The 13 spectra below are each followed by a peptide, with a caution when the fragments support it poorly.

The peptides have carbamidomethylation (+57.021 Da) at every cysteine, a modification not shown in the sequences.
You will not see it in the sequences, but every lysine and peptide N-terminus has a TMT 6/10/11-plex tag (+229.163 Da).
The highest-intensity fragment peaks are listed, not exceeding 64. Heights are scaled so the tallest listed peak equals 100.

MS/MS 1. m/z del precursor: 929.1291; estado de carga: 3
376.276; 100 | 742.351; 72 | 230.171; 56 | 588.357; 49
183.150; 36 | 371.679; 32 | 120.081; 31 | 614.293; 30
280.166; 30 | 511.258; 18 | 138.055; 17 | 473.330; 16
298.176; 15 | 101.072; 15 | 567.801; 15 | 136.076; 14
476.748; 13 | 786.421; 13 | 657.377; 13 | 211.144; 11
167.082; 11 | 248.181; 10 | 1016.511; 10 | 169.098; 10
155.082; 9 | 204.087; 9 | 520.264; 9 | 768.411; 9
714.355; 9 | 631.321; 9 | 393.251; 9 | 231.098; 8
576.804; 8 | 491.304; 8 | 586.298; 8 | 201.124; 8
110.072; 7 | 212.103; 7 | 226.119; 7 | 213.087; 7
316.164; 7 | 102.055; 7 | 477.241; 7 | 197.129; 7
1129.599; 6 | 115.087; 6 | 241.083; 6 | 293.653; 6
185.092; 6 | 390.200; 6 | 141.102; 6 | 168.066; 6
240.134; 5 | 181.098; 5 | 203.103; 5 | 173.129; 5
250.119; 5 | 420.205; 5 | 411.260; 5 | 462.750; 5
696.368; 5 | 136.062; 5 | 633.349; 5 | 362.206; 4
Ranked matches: no reliable match

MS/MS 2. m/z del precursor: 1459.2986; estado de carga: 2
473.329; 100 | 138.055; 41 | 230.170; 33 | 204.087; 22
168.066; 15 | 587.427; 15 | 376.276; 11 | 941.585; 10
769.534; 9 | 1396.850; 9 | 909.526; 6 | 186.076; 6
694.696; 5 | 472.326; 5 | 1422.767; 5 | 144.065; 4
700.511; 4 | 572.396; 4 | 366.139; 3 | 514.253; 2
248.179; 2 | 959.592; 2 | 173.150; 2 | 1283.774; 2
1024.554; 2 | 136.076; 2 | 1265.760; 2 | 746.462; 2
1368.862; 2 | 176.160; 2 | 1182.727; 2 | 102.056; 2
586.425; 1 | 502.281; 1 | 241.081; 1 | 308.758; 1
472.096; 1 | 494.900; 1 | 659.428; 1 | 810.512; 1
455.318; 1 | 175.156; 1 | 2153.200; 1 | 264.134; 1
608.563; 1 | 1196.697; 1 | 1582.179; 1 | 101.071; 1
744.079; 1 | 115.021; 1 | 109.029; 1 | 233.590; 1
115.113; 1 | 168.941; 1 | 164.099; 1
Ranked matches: no confident match

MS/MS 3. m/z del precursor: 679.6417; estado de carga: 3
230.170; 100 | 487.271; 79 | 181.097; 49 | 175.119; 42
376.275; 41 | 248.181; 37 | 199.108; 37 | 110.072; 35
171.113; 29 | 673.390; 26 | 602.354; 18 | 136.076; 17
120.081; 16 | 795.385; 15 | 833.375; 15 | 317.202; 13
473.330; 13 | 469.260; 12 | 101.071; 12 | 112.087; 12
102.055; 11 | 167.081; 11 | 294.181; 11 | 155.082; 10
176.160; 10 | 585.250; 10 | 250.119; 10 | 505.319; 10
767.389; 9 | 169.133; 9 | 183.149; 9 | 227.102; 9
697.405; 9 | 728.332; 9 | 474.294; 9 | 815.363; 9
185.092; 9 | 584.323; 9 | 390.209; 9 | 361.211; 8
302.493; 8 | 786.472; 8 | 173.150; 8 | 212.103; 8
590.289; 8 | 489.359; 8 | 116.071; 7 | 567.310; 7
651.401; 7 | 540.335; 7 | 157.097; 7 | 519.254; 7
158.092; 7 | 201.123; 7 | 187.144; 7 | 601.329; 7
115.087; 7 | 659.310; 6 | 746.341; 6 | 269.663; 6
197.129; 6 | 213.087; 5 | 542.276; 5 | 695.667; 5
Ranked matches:
1) SST[Phospho]PLPTISSS[Phospho]AENTR | 0.45
2) SS[Phospho]TPLPTISSS[Phospho]AENTR | 0.20
3) SST[Phospho]PLPTISS[Phospho]SAENTR | 0.15
4) SST[Phospho]PLPTIS[Phospho]SSAENTR | 0.05
5) another sequence or form | 0.15
Ions assigned, assuming the first: imm(E) 102.06, imm(R-NH3) 112.09, y1-NH3 158.09, y1 175.12, tag ion 230.17, b1 317.20, y3 390.21, b3-H3PO4 487.27, y4 519.25, b4-H3PO4 584.32, b3 585.25, y5 590.29, y6-H3PO4 659.31, b5-H3PO4 697.41, y7-H3PO4 746.34, a5 767.39, b5 795.39, y8-H3PO4 833.38

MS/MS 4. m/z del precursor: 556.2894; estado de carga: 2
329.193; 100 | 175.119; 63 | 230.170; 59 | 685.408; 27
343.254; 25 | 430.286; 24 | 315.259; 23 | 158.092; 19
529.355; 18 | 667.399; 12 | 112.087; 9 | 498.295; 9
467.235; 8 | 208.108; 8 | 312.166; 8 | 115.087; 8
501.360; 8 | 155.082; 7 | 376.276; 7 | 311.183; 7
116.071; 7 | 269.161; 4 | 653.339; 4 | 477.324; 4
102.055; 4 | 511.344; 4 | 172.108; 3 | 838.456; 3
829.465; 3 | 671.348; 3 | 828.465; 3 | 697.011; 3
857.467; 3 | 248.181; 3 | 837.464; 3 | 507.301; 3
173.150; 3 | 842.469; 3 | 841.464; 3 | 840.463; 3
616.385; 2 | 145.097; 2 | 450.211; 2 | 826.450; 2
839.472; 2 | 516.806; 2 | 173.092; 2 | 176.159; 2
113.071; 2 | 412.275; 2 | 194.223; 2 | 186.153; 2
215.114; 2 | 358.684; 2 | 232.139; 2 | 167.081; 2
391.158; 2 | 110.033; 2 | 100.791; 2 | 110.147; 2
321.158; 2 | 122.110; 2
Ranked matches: none found

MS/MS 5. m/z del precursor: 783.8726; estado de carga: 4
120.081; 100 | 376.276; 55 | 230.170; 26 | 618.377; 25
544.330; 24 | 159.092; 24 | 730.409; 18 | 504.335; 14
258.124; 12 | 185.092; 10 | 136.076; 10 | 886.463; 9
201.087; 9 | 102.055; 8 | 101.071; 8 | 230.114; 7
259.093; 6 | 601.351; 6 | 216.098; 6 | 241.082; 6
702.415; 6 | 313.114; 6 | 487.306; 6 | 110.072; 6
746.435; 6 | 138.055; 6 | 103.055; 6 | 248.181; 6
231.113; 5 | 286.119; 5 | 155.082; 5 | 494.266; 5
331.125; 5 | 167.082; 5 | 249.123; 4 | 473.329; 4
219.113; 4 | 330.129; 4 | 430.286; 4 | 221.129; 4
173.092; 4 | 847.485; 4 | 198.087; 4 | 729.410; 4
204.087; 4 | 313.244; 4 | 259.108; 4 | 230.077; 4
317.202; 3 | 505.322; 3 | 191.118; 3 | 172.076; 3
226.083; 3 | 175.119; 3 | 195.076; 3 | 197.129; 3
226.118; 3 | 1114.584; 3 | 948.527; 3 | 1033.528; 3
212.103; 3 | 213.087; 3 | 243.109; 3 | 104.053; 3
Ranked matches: unassigned

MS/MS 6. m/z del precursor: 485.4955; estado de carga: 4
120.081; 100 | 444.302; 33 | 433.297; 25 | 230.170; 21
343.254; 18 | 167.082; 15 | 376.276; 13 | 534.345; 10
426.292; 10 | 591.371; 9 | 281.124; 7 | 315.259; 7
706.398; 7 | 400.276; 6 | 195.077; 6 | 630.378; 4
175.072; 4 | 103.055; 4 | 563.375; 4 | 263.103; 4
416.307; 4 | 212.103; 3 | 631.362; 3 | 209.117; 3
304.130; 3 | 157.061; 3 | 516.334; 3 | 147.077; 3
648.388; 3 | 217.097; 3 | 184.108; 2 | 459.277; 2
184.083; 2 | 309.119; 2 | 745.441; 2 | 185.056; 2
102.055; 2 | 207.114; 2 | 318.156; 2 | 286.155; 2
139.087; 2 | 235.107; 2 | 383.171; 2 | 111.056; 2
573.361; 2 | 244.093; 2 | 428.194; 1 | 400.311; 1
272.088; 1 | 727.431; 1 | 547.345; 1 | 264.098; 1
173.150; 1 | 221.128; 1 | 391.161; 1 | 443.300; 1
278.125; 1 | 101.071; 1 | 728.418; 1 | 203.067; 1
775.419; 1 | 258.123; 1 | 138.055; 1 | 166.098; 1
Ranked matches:
1) LTFDSSFS[Phospho]PNTGK | 0.55
2) LTFDS[Phospho]SFSPNTGK | 0.25
3) LTFDSS[Phospho]FSPNTGK | 0.20
Ions assigned, assuming the first: imm(F) 120.08, internal-SS-CO 147.08, internal-SS-H2O 157.06, internal-SS 175.07, internal-PN-CO 184.11, internal-DS-H2O 185.06, internal-DS 203.07, internal-SF-CO 207.11, internal-PN 212.10, internal-SF-H2O 217.10, tag ion 230.17, internal-SF 235.11, internal-FD 263.10, a1 315.26, b1 343.25, y1 376.28, a2 416.31, b2-H2O 426.29, y2 433.30, b2 444.30, y3-H2O 516.33, y3 534.35, a3 563.38, b3-H2O 573.36, b3 591.37, y4-H2O 630.38, y4-NH3 631.36, y4 648.39, b4 706.40, y5-H2O 727.43, y5-NH3 728.42, y5 745.44, b5-H2O 775.42

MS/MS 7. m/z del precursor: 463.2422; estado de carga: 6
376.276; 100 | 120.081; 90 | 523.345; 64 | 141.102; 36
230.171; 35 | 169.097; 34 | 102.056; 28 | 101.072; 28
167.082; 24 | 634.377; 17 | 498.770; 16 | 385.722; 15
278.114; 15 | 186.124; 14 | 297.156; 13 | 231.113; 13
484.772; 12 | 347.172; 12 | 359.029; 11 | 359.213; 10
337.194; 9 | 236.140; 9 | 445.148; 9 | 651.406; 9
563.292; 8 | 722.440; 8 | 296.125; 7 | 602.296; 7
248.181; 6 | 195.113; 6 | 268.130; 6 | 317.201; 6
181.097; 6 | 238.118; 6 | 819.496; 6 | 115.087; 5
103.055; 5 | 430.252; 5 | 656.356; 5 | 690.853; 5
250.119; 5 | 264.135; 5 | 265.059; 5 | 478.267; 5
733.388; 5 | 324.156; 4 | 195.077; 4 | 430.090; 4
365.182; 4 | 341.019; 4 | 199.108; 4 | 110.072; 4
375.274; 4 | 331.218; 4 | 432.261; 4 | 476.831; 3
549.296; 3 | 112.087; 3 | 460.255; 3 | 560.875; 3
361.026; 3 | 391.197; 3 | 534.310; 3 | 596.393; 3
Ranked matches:
1) EASRPPEEPSAPS[Phospho]PTLPAQFK | 0.85
2) EASRPPEEPSAPSPT[Phospho]LPAQFK | 0.10
Calculated monoisotopic mass: 2773.4094 Da
Ions assigned, assuming the first: imm(Q) 101.07, imm(E) 102.06, imm(R-NH3) 112.09, imm(F) 120.08, internal-AP-CO 141.10, internal-AP 169.10, internal-PT-H2O 181.10, internal-PP 195.11, internal-PT 199.11, tag ion 230.17, internal-PS[Phospho] 265.06, internal-PAQ 297.16, internal-PPE 324.16, a1 331.22, b4^2 337.19, internal-AQF 347.17, b1 359.21, y1 376.28, b5^2 385.72, b2 430.25, b7^2 498.77, y2 523.35, b8^2 563.29, y3-NH3 634.38, y3 651.41, b4-NH3 656.36, b11^2 690.85, y4 722.44, y11^2 733.39, y5 819.50

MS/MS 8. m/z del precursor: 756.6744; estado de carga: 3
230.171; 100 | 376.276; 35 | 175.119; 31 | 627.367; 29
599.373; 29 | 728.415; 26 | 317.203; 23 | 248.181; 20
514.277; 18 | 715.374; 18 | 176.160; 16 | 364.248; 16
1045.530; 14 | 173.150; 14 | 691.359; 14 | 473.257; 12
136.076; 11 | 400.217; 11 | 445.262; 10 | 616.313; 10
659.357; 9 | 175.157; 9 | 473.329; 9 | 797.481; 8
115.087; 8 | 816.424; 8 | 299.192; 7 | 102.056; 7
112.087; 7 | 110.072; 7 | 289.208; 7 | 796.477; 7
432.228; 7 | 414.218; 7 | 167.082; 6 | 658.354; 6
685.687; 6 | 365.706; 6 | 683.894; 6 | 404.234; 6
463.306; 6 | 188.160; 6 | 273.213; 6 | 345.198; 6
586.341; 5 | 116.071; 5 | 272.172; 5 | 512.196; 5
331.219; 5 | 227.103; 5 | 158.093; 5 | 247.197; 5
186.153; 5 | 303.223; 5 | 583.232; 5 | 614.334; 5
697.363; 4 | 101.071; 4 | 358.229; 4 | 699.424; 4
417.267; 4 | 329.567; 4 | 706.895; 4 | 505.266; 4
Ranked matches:
1) SSS[Phospho]TRS[Phospho]IDTQTPSVQER | 0.60
2) SSST[Phospho]RS[Phospho]IDTQTPSVQER | 0.15
3) SSS[Phospho]TRSIDT[Phospho]QTPSVQER | 0.05
4) SSS[Phospho]T[Phospho]RSIDTQTPSVQER | 0.05
5) another sequence or form | 0.15
Ions assigned, assuming the first: imm(Q) 101.07, imm(E) 102.06, imm(R-NH3) 112.09, y1-NH3 158.09, y1 175.12, tag ion 230.17, a1 289.21, b1 317.20, b5-H3PO4^2 365.71, b2 404.23, b3-H3PO4 473.26, y6-H2O 697.36, y6 715.37, y7 816.42, y9 1045.53

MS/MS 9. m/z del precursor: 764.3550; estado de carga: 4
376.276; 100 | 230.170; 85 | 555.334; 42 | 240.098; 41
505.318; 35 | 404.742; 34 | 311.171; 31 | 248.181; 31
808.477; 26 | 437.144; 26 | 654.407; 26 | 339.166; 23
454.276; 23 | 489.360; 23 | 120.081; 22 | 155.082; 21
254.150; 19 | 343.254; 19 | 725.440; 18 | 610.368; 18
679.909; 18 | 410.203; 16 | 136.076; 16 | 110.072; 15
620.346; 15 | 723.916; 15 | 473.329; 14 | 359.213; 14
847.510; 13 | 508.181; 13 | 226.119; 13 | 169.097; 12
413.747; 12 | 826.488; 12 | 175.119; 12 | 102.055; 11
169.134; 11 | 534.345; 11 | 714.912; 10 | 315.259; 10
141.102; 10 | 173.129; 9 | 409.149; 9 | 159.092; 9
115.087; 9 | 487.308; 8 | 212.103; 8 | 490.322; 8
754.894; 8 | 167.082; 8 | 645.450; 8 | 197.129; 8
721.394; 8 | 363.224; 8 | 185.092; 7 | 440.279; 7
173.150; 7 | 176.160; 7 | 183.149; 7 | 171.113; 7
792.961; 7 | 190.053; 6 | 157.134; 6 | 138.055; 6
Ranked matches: no confident match

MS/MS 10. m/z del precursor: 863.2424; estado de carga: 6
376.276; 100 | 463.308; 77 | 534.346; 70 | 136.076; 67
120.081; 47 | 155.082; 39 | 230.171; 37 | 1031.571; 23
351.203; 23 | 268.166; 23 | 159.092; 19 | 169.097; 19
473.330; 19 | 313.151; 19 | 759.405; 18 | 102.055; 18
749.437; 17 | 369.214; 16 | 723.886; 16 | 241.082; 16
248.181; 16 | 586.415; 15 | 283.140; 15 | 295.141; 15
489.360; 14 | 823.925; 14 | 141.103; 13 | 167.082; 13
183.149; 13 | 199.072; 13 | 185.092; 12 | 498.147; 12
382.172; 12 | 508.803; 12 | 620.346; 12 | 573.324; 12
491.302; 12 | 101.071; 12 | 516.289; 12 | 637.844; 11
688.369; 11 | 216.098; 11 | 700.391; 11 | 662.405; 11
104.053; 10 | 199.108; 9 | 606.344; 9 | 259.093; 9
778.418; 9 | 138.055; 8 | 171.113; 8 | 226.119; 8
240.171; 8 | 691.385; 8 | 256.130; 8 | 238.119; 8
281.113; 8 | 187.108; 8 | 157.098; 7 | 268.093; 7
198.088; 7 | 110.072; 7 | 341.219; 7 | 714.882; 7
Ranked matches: unidentified

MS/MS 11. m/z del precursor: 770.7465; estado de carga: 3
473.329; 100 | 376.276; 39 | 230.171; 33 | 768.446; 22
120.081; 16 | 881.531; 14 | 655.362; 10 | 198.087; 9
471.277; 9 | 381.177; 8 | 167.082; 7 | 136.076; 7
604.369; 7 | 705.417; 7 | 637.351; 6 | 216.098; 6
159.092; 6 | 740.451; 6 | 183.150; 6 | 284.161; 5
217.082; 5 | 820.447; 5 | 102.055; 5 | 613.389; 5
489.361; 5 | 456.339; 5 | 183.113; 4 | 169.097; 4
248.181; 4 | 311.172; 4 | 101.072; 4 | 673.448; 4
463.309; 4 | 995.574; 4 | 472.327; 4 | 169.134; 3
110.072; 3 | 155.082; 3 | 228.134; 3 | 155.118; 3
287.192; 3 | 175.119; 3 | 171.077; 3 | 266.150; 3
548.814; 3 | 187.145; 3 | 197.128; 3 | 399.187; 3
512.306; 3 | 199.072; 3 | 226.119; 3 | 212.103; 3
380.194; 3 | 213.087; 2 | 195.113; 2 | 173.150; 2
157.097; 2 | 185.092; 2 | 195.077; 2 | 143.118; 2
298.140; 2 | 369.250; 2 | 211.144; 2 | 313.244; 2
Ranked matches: unassigned

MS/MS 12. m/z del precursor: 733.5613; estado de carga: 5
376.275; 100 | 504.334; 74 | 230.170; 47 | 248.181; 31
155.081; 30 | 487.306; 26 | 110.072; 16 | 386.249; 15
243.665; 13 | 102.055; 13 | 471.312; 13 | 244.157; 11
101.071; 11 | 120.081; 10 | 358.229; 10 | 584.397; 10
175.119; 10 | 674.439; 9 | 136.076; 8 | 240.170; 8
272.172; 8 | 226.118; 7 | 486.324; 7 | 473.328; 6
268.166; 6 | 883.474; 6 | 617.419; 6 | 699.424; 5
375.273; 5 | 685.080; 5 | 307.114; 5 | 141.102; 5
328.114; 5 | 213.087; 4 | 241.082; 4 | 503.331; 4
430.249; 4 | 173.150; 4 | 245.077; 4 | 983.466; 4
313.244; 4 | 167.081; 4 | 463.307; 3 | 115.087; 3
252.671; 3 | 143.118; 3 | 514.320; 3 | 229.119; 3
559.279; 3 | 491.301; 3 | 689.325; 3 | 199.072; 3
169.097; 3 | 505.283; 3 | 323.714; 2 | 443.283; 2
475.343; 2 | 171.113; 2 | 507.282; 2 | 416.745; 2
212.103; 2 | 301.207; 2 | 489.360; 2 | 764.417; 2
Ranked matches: no confident match

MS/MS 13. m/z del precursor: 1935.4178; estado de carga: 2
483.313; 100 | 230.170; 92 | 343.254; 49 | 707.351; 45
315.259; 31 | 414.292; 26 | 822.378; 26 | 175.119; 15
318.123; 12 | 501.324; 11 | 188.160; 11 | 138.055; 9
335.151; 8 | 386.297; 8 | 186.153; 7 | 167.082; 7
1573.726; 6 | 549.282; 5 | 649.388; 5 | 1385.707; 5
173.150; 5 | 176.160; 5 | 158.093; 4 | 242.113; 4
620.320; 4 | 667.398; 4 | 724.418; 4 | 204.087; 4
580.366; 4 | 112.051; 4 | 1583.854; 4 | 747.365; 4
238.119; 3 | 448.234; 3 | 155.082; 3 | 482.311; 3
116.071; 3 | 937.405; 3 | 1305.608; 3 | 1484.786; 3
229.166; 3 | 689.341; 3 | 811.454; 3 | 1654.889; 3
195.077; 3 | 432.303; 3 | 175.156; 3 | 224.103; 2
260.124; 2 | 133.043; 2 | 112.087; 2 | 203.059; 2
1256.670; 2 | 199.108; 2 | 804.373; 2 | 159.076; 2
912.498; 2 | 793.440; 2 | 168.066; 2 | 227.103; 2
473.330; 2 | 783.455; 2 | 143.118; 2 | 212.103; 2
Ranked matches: no reliable match

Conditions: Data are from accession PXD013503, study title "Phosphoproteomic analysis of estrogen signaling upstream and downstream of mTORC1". Biological source: Homo sapiens. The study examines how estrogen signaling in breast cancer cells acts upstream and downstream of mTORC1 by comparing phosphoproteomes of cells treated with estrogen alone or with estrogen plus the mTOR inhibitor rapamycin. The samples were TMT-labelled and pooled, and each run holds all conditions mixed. Cells digested with trypsin, TMT-labelled, phosphopeptide-enriched and fractionated; LC-MS/MS on a Q Exactive. Data were collected on Q Exactive.